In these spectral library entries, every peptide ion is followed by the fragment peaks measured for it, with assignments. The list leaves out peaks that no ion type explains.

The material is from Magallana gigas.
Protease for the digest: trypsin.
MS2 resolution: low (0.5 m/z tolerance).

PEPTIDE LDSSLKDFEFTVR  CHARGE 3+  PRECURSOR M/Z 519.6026
175.1, 2 = y1+;
201.2, 3 = a2+;
229.2, 9 = b2+;
274.3, 3 = y2+;
288.2, 2 = a3+;
375.4, 9 = y3+;
522.4, 4 = y4+;
578.0, 9 = y9++;
612.4, 8 = y10-H2O++;
651.3, 4 = y5+;
656.0, 15 = y11-H2O++;
665.1, 100 = y11++;
713.6, 10 = y12-H2O++;
722.6, 21 = y12++;
1035.5, 2 = b9+
Confidence in the match: very high

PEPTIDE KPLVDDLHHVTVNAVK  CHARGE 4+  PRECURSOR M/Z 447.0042
373.5, 60 = y10+++;
411.9, 24 = y11+++;
419.5, 24 = b11+++;
431.3, 99 = y4+;
503.0, 23 = y9++;
528.4, 15 = b9++;
530.4, 16 = y5+;
531.4, 7 = y5+ isotope;
553.2, 100 = b5+ or y15+++;
619.6, 15 = b11-H2O++;
631.4, 11 = y6+;
632.4, 6 = y6+ isotope;
780.4, 14 = y14++
Confidence in the match: very high

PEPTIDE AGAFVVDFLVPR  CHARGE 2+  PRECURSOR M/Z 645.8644
272.2, 63 = y2+;
319.2, 5 = a4+;
347.3, 10 = b4+;
371.3, 88 = y3+;
372.3, 8 = y3+ isotope;
418.3, 12 = a5+;
446.3, 26 = b5+;
447.3, 4 = b5+ isotope;
484.3, 13 = y4+;
517.3, 4 = a6+;
527.3, 2 = b6-H2O+;
545.3, 24 = b6+;
546.4, 10 = b6+ isotope;
631.3, 19 = y5+;
632.4, 7 = y5+ isotope;
636.7, 8 = precursor-H2O++;
660.3, 6 = b7+;
746.4, 36 = y6+;
747.4, 10 = y6+ isotope;
807.4, 9 = b8+;
808.4, 2 = b8+ isotope;
845.5, 68 = y7+;
846.5, 21 = y7+ isotope;
892.5, 3 = a9+;
902.4, 7 = b9-H2O+;
920.5, 100 = b9+;
921.5, 34 = b9+ isotope;
944.5, 22 = y8+;
945.5, 6 = y8+ isotope;
991.5, 2 = a10+;
1001.6, 7 = b10-H2O+;
1002.5, 2 = b10-H2O+ isotope;
1019.5, 93 = b10+;
1020.5, 27 = b10+ isotope;
1091.7, 3 = y9+;
1116.5, 3 = b11+
Confidence in the match: very high

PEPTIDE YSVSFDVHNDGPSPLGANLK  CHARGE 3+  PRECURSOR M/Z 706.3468
251.2, 6 = b2+;
449.0, 11 = y9++;
502.3, 5 = y5+;
617.2, 17 = y18-H2O+++;
623.4, 11 = y18+++;
660.2, 8 = y13++ or b12++;
681.1, 9 = b6-H2O+;
694.6, 35 = b13-H2O++ or y7-H2O+;
712.5, 12 = y7+;
713.5, 4 = y7+ isotope;
767.6, 19 = y15++;
808.7, 3 = b15++;
840.9, 20 = y16++;
875.6, 15 = y17-H2O++;
884.7, 100 = y17++;
896.6, 6 = y9+;
925.2, 15 = y18-H2O++;
934.2, 82 = y18++;
953.7, 6 = y10+;
977.8, 20 = y19++;
1221.6, 3 = b11+
Confidence in the match: very high